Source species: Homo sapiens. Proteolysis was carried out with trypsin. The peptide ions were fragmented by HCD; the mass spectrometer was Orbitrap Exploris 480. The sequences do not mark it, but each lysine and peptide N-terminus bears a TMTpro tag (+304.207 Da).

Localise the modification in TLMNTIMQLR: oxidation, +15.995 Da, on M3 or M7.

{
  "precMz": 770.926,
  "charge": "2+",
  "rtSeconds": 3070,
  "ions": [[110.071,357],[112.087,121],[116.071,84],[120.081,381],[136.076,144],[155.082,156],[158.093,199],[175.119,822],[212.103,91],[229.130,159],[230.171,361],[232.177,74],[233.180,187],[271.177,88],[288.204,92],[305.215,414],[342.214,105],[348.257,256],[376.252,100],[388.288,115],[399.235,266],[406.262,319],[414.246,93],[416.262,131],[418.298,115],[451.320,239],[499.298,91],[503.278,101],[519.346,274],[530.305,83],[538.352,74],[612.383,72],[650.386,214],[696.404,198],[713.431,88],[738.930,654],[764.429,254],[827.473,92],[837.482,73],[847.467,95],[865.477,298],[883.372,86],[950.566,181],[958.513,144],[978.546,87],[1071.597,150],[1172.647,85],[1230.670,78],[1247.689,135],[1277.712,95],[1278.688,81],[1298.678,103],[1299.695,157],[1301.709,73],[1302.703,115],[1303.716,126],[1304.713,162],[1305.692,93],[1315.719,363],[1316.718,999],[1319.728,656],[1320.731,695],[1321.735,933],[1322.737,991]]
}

The site of modification is M7; the peptide is TLMNTIM[+15.9949]QLR. Checked against b3 at 650.386, b4 at 764.429 and b5 at 865.477: M7 fits, no fit for M3.

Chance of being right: 0.99
What each peak is:
  175.119 y1
  288.204 y2
  416.262 y3
  406.262 b1
  519.346 b2
  650.386 b3
  764.429 b4
  865.477 b5
  158.093 y1-NH3
  271.177 y2-NH3
  399.235 y3-NH3
  499.298 y4-CH4SO
  612.383 y5-CH4SO
  713.431 y6-CH4SO
  827.473 y7-CH4SO
  958.513 y8-CH4SO
  1071.597 y9-CH4SO
  847.467 b5-H2O
  837.482 a5
  738.930 precursor-CH4SO++
  112.087 immonium R-NH3
  305.215 intact tag